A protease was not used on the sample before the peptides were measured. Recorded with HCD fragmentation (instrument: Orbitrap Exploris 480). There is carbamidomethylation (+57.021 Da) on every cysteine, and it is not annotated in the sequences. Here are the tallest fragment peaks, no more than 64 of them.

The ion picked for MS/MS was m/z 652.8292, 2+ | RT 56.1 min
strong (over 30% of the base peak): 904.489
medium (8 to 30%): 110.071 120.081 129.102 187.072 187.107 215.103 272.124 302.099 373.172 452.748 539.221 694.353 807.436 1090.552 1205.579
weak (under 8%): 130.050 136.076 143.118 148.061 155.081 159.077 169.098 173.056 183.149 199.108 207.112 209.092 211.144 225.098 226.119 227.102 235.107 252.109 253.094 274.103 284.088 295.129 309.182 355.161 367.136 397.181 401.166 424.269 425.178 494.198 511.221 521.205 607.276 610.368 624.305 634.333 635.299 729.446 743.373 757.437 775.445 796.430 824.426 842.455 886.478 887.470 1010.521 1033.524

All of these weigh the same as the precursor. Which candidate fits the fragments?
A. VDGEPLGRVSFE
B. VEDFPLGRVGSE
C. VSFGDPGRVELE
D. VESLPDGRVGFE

A
Matched b and y ions: 14 for A, 2 for B, 3 for C and 4 for D.

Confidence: near certain, 99%
Peak identities: 120.081 is imm F, 130.050 is y1-H2O, 148.061 is y1, 159.077 is GE-CO internal, 173.056 is DG internal, 183.149 is PL-CO internal, 187.072 is GE internal, 187.107 is a2, 199.108 is EP-CO internal, 207.112 is SF-CO internal, 209.092 is EP-H2O internal, 211.144 is PL internal, 215.103 is b2, 227.102 is EP internal, 235.107 is SF internal, 272.124 is b3, 284.088 is DGE-H2O internal, 295.129 is y2, 302.099 is DGE internal, 373.172 is a4, 401.166 is b4, 424.269 is PLGR internal, 452.748 is y8²⁺, 610.368 is PLGRVS internal, 694.353 is y6, 796.430 is a8, 807.436 is y7, 824.426 is b8, 886.478 is y8-H2O, 887.470 is y8-NH3, 904.489 is y8, 1010.521 is b10, 1033.524 is y9, 1090.552 is y10, 1205.579 is y11